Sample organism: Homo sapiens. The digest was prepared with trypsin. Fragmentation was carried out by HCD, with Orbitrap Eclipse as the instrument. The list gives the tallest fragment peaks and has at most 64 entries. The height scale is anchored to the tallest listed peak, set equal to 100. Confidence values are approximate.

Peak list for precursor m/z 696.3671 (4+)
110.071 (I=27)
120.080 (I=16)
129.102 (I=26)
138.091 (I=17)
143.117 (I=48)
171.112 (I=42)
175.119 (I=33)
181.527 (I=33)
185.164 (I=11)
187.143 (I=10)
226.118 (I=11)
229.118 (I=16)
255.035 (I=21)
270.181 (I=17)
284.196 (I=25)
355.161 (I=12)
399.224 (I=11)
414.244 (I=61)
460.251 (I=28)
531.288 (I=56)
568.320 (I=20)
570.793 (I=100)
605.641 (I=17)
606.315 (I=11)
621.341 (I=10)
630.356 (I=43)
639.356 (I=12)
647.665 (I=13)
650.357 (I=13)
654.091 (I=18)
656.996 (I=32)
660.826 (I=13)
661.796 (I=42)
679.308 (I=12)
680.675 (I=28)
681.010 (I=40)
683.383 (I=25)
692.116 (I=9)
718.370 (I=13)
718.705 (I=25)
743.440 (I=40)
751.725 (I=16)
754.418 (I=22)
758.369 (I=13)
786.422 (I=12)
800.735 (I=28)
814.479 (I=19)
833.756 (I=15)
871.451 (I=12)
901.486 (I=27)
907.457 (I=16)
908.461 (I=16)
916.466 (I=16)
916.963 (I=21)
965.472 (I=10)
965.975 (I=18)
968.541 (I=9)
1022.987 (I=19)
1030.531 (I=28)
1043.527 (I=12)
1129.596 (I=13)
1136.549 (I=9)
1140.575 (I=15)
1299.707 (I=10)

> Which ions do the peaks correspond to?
{"175.119": "y1", "460.251": "y4", "531.288": "y5", "630.356": "y6", "743.440": "y7", "814.479": "y8", "605.641": "y17³⁺", "965.472": "y18²⁺", "1022.987": "y19²⁺", "1136.549": "y21²⁺", "800.735": "y22³⁺", "833.756": "y23³⁺", "871.451": "y24³⁺", "171.112": "b2", "284.196": "b3", "968.541": "b9", "916.466": "b17²⁺", "656.996": "b18³⁺", "680.675": "b19³⁺", "718.370": "b20³⁺", "399.224": "y8-NH3²⁺", "907.457": "b17-H2O²⁺", "143.117": "a2", "692.116": "precursor-NH3⁴⁺", "229.118": "internal ID", "110.071": "imm H", "681.010": "b19³⁺ iso1", "718.705": "b20³⁺ iso1", "916.963": "b17²⁺ iso1", "965.975": "y18²⁺ iso1"}

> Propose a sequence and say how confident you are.
AVIVKNIDDGTSDRPYSHALVAGIDR
Confidence: 0.99

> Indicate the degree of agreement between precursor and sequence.
The calculated m/z comes out at 696.3675, for an error of -0.6 ppm.

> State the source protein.
Large ribosomal subunit protein eL27 (RPL27, P61353), residues 23 to 48.

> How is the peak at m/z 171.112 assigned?
The ion b2 gives the peak at m/z 171.112; it corresponds to the first 2 residues (AV), charge 1+.